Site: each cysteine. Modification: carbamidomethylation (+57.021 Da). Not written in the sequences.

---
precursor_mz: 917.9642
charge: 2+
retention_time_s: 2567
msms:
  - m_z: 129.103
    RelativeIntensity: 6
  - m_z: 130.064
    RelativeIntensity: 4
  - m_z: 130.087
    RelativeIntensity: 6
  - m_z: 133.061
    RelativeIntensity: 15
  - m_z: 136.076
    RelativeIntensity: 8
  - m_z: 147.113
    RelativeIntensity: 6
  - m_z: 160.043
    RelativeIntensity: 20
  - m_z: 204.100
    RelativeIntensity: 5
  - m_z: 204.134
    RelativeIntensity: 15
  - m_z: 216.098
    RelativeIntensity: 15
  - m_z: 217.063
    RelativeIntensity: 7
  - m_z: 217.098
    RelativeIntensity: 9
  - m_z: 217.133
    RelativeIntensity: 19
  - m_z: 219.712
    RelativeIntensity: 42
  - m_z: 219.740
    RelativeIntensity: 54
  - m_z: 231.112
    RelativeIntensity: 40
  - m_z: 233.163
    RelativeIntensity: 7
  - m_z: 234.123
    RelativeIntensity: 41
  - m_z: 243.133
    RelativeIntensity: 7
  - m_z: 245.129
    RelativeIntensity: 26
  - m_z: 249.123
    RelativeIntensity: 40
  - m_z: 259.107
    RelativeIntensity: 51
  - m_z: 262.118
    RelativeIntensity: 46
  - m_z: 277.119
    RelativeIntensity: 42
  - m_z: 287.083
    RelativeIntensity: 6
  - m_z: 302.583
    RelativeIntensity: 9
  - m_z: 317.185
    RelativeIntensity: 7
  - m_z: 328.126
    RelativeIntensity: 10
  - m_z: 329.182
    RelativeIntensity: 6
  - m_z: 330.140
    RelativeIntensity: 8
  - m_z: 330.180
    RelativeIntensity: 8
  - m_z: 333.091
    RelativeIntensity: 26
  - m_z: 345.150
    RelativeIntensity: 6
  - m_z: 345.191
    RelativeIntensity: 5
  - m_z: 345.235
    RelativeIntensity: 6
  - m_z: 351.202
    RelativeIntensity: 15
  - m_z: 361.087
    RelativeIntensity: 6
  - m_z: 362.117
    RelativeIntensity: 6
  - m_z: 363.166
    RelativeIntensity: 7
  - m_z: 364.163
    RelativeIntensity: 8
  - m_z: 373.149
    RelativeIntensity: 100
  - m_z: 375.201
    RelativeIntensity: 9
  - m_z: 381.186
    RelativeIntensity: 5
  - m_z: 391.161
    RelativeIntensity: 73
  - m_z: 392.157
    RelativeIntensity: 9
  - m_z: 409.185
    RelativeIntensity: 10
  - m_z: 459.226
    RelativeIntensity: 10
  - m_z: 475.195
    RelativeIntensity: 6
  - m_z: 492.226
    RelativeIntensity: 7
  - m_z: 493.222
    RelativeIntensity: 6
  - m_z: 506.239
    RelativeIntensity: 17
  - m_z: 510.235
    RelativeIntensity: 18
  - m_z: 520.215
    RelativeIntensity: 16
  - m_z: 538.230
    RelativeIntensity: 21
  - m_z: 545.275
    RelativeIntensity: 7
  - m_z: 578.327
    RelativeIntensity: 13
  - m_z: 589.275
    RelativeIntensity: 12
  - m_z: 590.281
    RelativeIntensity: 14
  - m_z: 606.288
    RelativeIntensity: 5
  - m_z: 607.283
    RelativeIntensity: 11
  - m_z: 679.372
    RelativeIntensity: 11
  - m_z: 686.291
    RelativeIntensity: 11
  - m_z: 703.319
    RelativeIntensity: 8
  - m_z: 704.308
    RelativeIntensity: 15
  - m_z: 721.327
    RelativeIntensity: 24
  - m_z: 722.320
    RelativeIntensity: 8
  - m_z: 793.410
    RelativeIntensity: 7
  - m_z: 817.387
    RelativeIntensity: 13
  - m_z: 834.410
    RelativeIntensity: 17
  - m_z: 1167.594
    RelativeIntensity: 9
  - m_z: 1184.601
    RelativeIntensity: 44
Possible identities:
1. EFNFIPFFNTNIFGK [confident]
Formula: C91H123N19O22
Calculated mass: 1833.9090 Da
Mass error: +2.6 ppm
Neutral mass: 1833.914 Da
Explained peaks:
ion	m/z
y1-H2O	129.103
y1-NH3	130.087
y1	147.113
y2	204.134
a2	249.123
b2-H2O	259.107
b2	277.119
internal-TNI	329.182
internal-NTN	330.140
y3	351.202
a3	363.166
b3-H2O	373.149
internal-NFI	375.201
b3	391.161
internal-FNF	409.185
internal-PFFN	506.239
a4	510.235
b4-H2O	520.215
b4	538.230
y5	578.327
internal-PFFNT	607.283
y6	679.372
internal-PFFNTN	721.327
y7	793.410
y10-NH3	1167.594
y10	1184.601

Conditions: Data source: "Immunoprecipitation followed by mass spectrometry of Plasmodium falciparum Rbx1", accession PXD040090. Organism(s): Plasmodium falciparum 3D7. Conditions of this sample: genotype: episomal PfRbx1-myc expression; treatment: Myc-Trap immunoprecipitation; extract: anti-Myc immunoprecipitate eluate. Digestion: trypsin. Data were collected with HCD fragmentation on Q Exactive HF.